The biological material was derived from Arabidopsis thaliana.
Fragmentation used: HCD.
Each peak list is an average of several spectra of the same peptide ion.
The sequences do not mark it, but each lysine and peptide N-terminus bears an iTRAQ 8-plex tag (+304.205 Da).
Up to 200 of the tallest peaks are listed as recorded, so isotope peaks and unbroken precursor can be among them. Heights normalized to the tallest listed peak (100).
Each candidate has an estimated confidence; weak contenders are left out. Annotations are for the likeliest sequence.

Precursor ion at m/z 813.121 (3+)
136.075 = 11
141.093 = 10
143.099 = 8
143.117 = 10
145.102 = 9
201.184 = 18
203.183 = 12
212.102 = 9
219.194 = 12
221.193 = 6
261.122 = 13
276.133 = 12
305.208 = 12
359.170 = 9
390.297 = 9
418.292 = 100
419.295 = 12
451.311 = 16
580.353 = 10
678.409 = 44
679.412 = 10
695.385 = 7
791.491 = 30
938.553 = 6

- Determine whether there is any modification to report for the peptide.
  No modification to report.

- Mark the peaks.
  451.311,y1+
580.353,y2+
695.385,y3+
418.292,b1+
678.409,b3+
791.491,b4+
938.553,b5+
390.297,a1+
261.122,int(PY)
276.133,int(FQ)
136.075,imm(Y)
305.208,intact tag
419.295,b1+ 13C
679.412,b3+ 13C

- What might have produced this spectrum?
  * LPYIFQTLGLEYDEK: confident

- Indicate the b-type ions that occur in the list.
  b1, b3, b4 and b5.

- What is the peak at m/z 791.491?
  m/z: 791.491 | Ion: b4+ | Description: the first 4 residues (LPYI), charge 1+

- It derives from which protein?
  Prohibitin-3, mitochondrial (PHB3, O04331), residues 108 to 122; it is shared, with other genes numbering 1.

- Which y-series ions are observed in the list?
  y1, y2 and y3.